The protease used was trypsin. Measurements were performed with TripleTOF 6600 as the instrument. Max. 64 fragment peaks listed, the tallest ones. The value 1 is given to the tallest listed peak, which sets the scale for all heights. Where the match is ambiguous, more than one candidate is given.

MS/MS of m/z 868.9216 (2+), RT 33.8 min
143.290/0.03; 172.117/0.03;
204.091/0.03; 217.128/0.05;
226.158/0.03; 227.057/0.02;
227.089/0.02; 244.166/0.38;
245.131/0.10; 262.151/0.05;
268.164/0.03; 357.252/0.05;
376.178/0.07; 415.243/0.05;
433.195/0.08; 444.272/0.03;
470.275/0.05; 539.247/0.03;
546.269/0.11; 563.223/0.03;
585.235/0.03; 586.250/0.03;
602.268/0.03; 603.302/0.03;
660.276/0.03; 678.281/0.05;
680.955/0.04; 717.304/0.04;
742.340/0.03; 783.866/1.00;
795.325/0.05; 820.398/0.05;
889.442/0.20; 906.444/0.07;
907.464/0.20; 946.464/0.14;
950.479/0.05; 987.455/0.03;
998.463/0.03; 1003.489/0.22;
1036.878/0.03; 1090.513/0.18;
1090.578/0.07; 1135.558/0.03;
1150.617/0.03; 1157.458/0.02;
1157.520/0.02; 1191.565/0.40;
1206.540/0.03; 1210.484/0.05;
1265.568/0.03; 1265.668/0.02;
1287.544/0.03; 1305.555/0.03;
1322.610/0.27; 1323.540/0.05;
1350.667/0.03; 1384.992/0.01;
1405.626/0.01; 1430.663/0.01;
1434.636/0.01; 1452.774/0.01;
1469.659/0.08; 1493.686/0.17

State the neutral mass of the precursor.
1735.829 Da. Working: subtract the proton mass 1.00728 from the m/z, then multiply by 2.

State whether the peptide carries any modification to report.
Yes. Modification entry: carbamidomethylation on C11.

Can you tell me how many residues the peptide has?
Its length is 17 residues.

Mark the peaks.
783.866	y15 2+
1191.565	y12
244.166	y2
1322.610	y13
1003.489	y10
889.442	y8
1090.513	y11
1493.686	b15
946.464	y9
546.269	b5
1469.659	y14
357.252	y3
268.164	b3
1206.540	b12
1305.555	y13-NH3

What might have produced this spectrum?
1) GIPFMTSGGPC[+57.0215]TSSIPK	99%